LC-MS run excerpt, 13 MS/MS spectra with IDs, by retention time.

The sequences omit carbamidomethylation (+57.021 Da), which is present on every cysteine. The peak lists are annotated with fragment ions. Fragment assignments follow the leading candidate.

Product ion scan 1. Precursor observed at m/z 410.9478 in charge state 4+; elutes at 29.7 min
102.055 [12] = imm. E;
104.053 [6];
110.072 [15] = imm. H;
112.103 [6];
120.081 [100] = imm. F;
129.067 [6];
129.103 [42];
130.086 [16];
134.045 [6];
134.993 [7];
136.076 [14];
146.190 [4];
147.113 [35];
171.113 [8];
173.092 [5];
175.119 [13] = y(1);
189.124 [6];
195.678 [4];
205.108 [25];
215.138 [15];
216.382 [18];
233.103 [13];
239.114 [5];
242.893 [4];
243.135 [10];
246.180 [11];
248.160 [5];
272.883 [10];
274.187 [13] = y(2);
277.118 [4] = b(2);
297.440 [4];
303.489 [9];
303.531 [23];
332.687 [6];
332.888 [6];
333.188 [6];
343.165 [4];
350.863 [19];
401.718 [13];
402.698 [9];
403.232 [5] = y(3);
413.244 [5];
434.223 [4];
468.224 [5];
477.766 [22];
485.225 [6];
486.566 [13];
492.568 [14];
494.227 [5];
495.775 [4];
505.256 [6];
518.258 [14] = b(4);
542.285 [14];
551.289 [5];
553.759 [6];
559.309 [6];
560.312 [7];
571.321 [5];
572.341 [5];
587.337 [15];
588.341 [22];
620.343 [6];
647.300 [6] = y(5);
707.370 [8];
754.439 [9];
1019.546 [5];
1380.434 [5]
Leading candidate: FEQIHTHTEDEVR
P(correct): 0.99
Close rivals: none
Mods: none
Order not shown by the fragments: F1-E2, Q3-I4, H5-T8, E9-D10

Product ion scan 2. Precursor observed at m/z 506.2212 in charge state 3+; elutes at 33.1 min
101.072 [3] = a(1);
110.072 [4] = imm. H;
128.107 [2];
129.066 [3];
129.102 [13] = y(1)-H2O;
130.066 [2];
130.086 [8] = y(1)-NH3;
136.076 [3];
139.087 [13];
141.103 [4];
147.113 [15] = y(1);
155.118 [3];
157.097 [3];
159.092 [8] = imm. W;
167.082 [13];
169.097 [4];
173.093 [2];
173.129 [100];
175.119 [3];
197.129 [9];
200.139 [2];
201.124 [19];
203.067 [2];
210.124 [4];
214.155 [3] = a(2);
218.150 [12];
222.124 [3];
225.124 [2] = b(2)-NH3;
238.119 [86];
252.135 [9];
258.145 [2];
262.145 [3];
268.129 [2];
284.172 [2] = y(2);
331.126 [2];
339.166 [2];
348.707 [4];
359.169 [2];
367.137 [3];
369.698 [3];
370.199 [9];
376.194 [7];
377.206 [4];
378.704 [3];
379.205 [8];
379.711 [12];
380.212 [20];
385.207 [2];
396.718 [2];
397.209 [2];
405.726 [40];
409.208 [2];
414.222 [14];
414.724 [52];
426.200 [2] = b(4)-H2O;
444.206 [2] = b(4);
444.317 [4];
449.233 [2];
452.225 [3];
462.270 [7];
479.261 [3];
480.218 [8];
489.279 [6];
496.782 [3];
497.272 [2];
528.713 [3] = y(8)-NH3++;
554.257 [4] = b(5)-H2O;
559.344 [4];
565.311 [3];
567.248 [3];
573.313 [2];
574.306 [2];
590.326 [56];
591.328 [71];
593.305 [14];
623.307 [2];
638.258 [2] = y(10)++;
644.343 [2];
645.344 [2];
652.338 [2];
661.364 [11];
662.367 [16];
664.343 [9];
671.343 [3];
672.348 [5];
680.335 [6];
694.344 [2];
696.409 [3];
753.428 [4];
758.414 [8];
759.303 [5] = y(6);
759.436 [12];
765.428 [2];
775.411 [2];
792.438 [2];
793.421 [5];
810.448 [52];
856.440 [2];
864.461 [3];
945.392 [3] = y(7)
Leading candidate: QISDQWGEECHK
P(correct): 0.90
Close rivals: none
Mods: only the fixed ones
Order not shown by the fragments: Q1-I2, S3-D4, G7-C10

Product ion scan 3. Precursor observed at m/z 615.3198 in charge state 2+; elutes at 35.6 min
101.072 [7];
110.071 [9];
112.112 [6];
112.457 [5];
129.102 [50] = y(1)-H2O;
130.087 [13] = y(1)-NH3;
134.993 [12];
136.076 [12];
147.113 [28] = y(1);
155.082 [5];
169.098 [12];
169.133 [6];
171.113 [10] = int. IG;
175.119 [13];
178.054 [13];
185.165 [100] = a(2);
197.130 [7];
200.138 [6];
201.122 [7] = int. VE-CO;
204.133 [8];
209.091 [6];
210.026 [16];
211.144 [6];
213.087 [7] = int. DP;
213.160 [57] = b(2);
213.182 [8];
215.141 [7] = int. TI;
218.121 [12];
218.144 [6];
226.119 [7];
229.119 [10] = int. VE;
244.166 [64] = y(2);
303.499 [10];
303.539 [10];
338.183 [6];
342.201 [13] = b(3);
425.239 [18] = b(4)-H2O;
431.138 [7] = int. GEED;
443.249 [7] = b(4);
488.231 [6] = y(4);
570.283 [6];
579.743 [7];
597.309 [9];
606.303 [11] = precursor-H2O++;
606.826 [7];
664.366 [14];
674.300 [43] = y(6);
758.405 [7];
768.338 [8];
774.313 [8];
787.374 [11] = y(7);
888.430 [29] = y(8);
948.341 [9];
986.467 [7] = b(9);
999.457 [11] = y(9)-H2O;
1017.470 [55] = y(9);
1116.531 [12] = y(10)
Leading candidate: IVETIGEEDPK
P(correct): 0.99
Close rivals: none
Mods: none
Order not shown by the fragments: G6-E7, E8-D9

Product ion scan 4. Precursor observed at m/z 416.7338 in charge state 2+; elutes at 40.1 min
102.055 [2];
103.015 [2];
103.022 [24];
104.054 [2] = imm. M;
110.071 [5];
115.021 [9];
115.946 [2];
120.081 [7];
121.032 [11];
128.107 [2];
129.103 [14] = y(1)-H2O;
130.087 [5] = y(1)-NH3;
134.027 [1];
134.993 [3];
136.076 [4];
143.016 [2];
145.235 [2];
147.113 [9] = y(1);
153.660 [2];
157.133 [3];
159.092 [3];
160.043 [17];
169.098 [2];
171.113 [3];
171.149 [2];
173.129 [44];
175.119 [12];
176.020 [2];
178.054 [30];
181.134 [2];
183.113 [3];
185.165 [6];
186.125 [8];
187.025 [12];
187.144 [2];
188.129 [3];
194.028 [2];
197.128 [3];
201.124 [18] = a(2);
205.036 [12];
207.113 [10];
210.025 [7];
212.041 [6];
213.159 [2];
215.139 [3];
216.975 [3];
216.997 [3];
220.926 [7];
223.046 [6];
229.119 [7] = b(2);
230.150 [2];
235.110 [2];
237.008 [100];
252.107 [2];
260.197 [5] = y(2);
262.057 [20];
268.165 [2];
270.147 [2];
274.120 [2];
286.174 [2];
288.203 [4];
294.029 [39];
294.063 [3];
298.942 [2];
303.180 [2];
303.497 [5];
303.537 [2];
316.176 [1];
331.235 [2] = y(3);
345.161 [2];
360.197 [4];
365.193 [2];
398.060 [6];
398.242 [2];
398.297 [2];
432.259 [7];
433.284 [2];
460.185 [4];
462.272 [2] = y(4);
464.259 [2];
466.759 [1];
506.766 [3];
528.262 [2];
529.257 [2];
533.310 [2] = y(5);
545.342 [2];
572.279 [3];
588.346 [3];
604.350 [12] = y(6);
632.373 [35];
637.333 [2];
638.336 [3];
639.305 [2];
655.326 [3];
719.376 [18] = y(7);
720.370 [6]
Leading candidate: IDAAMALK
P(correct): 0.90
Close rivals: none
Mods: none
Order not shown by the fragments: none

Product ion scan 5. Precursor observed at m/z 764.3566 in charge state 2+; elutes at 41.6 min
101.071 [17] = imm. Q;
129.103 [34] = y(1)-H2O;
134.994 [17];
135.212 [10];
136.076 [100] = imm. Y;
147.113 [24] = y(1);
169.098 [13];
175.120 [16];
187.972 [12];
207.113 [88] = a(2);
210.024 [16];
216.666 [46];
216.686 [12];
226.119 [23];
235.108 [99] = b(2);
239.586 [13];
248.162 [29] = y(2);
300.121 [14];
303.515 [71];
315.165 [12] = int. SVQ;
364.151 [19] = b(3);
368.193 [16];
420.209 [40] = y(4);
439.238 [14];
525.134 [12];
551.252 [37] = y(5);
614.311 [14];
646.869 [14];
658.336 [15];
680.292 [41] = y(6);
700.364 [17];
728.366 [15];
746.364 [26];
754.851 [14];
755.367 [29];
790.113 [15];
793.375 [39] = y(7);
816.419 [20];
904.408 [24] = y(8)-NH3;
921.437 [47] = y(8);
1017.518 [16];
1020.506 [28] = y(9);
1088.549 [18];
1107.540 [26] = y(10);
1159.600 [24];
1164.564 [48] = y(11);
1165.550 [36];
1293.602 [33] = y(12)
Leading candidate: YAEGSVQIEMGDTK
P(correct): 0.99
Close rivals: none
Mods: none
Order not shown by the fragments: Y1-A2, G11-D12

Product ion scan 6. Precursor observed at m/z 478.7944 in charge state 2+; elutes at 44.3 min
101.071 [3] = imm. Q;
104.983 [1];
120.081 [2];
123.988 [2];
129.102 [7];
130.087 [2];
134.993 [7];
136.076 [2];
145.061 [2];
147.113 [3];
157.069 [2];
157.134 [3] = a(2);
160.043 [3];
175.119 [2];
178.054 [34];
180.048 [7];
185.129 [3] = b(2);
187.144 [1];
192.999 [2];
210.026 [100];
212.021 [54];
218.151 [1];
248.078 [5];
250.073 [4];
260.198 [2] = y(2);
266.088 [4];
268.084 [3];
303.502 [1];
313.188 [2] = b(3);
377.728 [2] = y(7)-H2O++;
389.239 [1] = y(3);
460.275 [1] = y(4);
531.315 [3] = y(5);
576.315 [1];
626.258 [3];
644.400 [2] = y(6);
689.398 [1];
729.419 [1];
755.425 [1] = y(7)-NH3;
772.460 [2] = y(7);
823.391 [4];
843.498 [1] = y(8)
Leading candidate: LAQLAAEKL
P(correct): 0.90
Close rivals: none
Mods: none
Order not shown by the fragments: K8-L9

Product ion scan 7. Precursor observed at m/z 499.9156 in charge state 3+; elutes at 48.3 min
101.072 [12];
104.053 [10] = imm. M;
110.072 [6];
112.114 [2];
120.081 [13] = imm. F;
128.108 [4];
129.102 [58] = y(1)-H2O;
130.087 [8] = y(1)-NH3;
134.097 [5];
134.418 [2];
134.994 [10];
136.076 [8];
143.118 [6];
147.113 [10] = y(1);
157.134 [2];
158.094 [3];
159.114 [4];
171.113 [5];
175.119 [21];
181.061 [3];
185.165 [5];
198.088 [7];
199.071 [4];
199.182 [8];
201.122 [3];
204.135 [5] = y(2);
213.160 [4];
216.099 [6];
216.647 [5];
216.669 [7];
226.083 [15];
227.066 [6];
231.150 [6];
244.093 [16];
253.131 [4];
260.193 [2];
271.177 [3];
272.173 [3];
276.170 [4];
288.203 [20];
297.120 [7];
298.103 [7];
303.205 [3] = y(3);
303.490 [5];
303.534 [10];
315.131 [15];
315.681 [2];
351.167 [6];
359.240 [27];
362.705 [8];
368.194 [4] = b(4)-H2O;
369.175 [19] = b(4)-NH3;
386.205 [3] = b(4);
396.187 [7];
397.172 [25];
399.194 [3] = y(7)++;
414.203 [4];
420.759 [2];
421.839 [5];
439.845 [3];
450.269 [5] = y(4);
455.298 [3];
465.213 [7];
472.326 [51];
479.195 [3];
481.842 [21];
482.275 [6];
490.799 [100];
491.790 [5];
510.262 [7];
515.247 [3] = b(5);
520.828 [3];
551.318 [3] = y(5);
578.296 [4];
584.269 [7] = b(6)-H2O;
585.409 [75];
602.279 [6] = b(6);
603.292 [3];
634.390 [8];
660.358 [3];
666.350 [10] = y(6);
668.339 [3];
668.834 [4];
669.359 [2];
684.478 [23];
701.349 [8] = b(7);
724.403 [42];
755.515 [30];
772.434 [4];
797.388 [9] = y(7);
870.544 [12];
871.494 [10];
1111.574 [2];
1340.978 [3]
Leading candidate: KGEAESVMDTFVGK
P(correct): 0.90
Close rivals: none
Mods: none
Order not shown by the fragments: K1-A4
Another precursor seems to contribute: QDAVIIAIR, charge 2, m/z 499.80; its peaks: y(1) 175.119, b(2) 244.093, y(2) 288.203, b(3) 315.131, y(3) 359.240, b(4) 414.203, y(4) 472.326, y(5) 585.409, y(6) 684.478, y(7) 755.515, y(8) 870.544

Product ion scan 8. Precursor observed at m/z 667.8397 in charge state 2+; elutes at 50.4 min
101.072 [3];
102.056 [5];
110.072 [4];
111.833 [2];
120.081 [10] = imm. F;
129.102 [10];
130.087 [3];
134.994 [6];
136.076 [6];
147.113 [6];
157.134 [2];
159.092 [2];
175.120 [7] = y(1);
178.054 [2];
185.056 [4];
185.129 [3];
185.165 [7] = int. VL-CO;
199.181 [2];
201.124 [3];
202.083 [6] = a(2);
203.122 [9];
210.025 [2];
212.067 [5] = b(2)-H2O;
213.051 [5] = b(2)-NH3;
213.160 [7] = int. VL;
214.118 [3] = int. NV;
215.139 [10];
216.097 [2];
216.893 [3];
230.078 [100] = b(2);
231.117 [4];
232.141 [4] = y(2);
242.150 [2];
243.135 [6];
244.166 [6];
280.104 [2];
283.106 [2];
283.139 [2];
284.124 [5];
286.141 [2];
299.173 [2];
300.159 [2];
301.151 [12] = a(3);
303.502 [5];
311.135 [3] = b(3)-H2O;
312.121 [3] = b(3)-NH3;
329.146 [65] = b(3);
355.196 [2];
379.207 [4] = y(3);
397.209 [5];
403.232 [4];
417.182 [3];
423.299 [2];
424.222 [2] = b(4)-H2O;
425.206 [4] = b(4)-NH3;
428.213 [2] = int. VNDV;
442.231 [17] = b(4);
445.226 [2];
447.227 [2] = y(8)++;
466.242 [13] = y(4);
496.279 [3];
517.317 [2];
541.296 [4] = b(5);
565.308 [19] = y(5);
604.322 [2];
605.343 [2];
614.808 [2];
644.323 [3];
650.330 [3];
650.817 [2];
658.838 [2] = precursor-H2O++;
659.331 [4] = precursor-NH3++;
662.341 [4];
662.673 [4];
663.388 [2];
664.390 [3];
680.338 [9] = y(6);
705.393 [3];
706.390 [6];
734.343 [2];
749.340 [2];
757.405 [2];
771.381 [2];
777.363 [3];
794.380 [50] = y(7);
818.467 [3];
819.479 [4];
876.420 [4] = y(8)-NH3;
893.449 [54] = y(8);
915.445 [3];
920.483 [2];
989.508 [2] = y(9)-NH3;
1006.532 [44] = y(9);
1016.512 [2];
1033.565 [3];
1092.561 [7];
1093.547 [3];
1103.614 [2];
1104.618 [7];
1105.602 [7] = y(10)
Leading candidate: DNVLVNDVSFGR
P(correct): 0.99
Close rivals: none
Mods: none
Order not shown by the fragments: D1-N2

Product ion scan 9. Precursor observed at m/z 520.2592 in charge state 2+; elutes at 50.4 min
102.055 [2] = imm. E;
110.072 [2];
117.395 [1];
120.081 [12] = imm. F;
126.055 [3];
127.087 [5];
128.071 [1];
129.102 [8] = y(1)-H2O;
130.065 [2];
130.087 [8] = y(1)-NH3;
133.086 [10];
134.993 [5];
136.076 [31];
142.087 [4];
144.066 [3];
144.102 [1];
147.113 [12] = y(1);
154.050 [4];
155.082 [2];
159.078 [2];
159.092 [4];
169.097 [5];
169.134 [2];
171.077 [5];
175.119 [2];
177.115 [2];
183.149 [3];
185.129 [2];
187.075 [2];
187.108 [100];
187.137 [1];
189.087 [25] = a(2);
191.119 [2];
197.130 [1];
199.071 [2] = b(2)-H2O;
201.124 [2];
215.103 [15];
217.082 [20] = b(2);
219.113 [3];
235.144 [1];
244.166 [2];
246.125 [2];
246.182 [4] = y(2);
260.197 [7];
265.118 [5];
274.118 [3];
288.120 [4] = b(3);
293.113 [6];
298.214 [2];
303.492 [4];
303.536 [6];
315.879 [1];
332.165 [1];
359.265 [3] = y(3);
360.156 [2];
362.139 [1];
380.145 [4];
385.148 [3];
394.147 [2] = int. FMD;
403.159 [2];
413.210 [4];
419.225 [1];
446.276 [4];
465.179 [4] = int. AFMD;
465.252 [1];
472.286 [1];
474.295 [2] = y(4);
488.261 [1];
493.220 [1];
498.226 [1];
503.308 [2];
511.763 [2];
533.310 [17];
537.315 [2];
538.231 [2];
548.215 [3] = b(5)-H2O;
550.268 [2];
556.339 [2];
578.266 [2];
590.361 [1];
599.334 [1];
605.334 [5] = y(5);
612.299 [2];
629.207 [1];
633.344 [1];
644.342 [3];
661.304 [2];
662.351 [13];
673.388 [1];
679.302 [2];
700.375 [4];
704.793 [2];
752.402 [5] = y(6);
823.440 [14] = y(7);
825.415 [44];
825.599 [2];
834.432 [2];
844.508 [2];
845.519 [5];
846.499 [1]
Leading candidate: SEAFMDIVK
P(correct): 0.99
Close rivals: none
Mods: none
Order not shown by the fragments: S1-E2

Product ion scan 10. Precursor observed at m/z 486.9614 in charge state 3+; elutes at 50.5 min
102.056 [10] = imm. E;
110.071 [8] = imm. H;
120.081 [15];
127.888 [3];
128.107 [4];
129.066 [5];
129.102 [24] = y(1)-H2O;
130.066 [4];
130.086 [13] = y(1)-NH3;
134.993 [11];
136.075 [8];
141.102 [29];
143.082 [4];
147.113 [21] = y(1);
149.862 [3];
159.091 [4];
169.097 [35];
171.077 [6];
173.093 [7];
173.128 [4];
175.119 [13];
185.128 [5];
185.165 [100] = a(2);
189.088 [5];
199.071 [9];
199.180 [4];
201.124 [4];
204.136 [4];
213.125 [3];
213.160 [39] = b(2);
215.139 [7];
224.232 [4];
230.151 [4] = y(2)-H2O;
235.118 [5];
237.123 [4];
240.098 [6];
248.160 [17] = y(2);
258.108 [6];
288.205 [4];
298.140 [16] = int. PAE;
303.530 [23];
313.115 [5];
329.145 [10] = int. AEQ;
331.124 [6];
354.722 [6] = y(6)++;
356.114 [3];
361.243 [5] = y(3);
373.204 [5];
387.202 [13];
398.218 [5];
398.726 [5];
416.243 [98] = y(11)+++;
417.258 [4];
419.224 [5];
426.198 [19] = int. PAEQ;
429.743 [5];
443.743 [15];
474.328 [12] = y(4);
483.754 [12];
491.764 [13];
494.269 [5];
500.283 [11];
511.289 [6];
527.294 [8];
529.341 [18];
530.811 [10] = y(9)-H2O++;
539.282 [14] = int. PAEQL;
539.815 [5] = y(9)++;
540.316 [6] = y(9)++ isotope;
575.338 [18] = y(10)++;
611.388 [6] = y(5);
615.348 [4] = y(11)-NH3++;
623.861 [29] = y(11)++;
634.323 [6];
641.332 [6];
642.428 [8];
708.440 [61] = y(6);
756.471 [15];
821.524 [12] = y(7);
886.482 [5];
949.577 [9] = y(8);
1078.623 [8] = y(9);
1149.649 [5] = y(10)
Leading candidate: LVPAEQLPHLLTK
P(correct): 0.99
Close rivals: none
Mods: none
Order not shown by the fragments: L1-V2

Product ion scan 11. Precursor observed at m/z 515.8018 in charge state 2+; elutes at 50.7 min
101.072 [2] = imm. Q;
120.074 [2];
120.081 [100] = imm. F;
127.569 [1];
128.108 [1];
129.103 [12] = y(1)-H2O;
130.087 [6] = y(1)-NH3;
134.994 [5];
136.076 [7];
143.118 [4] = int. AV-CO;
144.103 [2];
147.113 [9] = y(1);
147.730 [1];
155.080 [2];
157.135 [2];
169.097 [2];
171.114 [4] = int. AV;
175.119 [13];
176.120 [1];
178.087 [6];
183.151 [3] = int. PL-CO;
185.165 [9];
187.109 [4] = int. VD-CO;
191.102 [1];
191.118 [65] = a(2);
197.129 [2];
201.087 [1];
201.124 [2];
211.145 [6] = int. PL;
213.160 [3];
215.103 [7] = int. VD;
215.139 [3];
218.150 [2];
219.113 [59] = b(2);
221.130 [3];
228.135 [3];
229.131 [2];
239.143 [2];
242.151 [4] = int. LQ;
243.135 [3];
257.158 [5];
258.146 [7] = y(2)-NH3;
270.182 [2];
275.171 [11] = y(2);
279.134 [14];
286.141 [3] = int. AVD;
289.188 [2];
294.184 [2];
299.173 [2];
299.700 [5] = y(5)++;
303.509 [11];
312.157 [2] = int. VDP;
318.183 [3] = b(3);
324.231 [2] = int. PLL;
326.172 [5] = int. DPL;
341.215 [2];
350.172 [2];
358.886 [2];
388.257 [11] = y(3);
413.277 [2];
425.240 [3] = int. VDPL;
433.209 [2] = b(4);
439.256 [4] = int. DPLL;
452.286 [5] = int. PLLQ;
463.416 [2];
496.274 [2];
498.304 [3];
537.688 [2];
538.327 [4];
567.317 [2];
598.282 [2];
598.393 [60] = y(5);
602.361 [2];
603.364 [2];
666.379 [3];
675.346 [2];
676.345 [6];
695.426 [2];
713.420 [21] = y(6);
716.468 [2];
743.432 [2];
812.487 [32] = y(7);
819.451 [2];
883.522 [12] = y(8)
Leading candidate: FAVDPLLQK
P(correct): 0.90
Close rivals: FAVDPILQK, 0.05
Leucine and isoleucine cannot be told apart here.
Mods: none
Order not shown by the fragments: P5-L6

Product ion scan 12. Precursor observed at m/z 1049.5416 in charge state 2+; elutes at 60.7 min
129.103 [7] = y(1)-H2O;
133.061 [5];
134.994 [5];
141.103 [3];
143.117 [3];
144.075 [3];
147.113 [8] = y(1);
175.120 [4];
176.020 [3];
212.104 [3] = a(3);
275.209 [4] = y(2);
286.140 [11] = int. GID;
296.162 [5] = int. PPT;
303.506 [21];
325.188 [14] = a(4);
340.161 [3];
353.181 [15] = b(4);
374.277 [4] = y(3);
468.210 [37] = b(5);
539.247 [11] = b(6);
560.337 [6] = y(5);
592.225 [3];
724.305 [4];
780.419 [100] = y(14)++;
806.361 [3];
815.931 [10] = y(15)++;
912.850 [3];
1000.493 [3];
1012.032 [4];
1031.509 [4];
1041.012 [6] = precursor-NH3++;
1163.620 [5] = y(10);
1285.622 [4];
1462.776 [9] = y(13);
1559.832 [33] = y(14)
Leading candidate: [Gln->pyro-Glu]-QAGIDAPPTTFEDLVADVKK
P(correct): 0.90
Close rivals: none
Mods: cyclisation to pyroglutamate on the N-terminus
Order not shown by the fragments: Q1-I4, P8-T10, F11-V15, A16-D17

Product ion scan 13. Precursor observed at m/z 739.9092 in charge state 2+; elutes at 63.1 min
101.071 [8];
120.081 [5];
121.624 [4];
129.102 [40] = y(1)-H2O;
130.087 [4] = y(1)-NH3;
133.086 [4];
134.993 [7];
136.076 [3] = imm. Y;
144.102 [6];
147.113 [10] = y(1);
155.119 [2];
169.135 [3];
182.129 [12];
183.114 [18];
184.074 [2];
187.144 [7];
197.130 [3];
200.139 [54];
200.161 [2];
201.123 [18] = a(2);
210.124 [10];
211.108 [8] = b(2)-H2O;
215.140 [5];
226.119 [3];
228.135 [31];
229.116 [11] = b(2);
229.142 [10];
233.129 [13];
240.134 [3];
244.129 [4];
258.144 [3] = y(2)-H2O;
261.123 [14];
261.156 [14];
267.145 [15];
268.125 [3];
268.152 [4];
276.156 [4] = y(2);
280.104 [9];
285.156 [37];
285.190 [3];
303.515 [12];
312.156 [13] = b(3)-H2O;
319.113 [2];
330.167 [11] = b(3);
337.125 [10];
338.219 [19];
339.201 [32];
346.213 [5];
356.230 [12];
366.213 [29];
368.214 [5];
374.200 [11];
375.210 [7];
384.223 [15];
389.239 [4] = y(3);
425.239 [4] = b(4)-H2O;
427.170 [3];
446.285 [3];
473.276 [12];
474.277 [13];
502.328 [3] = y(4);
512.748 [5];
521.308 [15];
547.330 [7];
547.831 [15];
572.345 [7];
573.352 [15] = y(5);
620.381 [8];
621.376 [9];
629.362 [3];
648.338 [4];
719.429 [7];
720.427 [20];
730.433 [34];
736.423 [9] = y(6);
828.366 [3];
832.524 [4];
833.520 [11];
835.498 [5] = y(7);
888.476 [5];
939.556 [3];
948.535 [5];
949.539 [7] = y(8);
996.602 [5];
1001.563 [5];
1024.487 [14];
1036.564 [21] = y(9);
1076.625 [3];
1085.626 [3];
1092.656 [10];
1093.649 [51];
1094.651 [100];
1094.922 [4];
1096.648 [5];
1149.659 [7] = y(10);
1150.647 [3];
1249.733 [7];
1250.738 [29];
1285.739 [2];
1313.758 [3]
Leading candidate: DLTLSNVYALIEK
P(correct): 0.90
Close rivals: none
Mods: none
Order not shown by the fragments: D1-L2
Another precursor seems to contribute: QVGVPYIVVFLNK, charge 2, m/z 738.43; its peaks: b(2) 228.135, y(2) 261.156, b(3) 285.156, b(4) 384.223, y(4) 521.308, y(5) 620.381

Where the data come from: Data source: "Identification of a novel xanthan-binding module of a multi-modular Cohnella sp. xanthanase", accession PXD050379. The sample originates from Cohnella sp. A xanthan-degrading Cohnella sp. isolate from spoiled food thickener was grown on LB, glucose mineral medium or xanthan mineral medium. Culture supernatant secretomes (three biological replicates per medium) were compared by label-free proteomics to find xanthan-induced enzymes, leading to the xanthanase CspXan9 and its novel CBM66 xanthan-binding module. Conditions of this sample: strain: 56 VKM B-36720; genome: JAZDQE000000000; material: culture supernatant (secretome); extract: in-gel tryptic digest. The sample was digested using trypsin. Instrument: Q Exactive HF; fragmentation: HCD.